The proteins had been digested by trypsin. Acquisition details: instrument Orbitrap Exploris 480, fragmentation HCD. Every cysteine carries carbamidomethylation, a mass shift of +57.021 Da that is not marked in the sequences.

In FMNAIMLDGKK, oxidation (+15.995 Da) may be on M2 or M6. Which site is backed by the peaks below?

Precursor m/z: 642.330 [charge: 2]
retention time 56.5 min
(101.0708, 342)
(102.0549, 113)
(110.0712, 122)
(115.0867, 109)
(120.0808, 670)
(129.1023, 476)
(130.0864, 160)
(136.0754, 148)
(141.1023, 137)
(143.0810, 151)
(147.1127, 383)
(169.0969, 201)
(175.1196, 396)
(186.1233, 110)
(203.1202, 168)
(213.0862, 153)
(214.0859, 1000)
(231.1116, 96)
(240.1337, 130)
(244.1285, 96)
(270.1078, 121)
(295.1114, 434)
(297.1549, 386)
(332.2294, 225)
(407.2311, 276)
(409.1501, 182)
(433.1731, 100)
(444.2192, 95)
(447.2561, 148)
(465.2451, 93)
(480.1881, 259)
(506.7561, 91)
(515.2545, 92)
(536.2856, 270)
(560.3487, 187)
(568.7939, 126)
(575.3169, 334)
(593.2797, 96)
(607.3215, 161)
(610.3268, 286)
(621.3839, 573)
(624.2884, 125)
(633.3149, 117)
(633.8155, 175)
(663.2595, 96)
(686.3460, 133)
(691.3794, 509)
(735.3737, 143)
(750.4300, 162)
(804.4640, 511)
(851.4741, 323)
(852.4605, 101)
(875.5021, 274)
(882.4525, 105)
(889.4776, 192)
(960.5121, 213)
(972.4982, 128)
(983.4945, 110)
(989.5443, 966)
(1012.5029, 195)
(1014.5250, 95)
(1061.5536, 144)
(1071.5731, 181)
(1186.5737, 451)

Localization to M2 is in line with y6 at 691.3794, y7 at 804.4640 and y9 at 989.5443; localization to M6 is not. The modification lies on M2, hence FM[+15.9949]NAIMLDGKK.

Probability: 0.99
Peak labels:
y1 +K 147.1127
y3 +GK 332.2294
y4 +D 447.2561
y6 +ML 691.3794
y7 +I 804.4640
y8 +A 875.5021
y9 +N 989.5443
y10^2+ +M[+15.9949] 568.7939
b2 +FM[+15.9949] 295.1114
b3 +N 409.1501
b4 +A 480.1881
b5 +I 593.2797
y1-H2O 129.1023
y1-NH3 130.0864
b2-CH4SO 231.1116
p-CH4SO^2+ 610.3268
p-NH3^2+ 633.8155
imm F 120.0808